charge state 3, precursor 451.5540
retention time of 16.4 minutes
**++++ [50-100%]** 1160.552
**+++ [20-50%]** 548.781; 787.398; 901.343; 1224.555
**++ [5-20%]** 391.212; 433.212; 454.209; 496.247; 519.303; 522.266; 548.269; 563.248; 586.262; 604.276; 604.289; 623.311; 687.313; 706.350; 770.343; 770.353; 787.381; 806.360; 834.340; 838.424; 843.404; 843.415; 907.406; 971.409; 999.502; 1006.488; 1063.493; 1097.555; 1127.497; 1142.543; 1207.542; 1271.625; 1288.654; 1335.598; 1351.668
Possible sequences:
1. KPGVHM(+15.99)TM(+15.99)TYR, 0.99
Monoisotopic mass: 1351.6377 Da
Mass error: +1.8 ppm
Explained intensity: 50%
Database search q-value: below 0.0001
Neutral mass: 1351.640 Da
Order not shown by the fragments: G3-V4, M8-R11
Fragment matches: y10-CH4SO = 1160.55 | y10 = 1224.56 | y6-CH4SO = 770.35 | y5-CH4SO = 623.31 | y4-CH4SO = 522.27 | y5 = 687.31 | y9 = 1127.50 | y4 = 586.26 | y7-CH4SO = 907.41 | y9-CH4SO = 1063.49 | y7 = 971.41 | y6 = 834.34 | internal PGVH = 391.21 | b5 = 519.30

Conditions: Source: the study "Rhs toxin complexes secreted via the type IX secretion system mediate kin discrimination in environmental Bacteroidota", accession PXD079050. Taxonomy: Chryseobacterium nematophagum. Sample conditions: material: culture supernatant (secreted proteins); genotype: wild type; time: overnight culture; extract: TCA precipitation. Protein digestion was performed with trypsin. Instrument | timsTOF HT.